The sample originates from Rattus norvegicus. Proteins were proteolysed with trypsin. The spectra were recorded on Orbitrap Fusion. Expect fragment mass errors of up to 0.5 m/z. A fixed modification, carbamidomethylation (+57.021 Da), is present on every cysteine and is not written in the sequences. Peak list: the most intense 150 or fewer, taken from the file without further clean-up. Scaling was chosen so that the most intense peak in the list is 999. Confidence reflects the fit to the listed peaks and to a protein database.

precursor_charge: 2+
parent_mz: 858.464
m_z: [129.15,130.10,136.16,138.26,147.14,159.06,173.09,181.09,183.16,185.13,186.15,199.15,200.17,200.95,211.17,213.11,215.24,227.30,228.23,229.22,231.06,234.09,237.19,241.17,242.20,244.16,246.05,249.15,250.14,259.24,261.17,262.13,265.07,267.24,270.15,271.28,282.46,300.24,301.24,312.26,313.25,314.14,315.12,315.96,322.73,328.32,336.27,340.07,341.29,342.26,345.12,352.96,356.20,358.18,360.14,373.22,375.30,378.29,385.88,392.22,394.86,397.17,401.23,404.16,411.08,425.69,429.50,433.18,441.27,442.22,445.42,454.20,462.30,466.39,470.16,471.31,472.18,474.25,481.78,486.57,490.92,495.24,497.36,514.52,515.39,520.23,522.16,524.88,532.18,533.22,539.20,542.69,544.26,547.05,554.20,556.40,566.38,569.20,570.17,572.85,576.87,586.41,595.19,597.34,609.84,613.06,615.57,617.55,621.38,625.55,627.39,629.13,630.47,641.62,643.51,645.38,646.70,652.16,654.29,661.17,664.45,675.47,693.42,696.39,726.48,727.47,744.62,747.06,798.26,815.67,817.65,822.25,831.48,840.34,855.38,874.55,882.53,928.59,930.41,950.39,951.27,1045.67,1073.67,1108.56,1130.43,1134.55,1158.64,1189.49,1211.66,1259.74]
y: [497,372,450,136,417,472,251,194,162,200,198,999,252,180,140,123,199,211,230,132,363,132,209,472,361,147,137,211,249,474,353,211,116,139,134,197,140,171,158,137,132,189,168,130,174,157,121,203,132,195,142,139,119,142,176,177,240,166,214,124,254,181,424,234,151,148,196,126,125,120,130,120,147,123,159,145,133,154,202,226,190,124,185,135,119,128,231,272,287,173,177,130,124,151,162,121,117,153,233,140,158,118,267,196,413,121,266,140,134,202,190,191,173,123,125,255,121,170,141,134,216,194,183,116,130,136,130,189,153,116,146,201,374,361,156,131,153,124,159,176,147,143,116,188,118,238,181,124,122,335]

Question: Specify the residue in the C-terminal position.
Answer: Lysine (K).

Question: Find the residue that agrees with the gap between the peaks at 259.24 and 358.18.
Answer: The gap is 98.94, which matches valine (V), residue mass 99.07.

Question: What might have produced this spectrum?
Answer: EEVVTIDVWLQGSLK
Certainty: very strong, 99%

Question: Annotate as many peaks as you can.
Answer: y1 147.14, y6 645.38, y7 831.48, y9 1045.67, y10 1158.64, y11 1259.74, b2 259.24, b3 358.18, y1-H2O 129.15, y6-H2O 627.39, b2-H2O 241.17, b3-H2O 340.07, a2 231.06, immonium W 159.06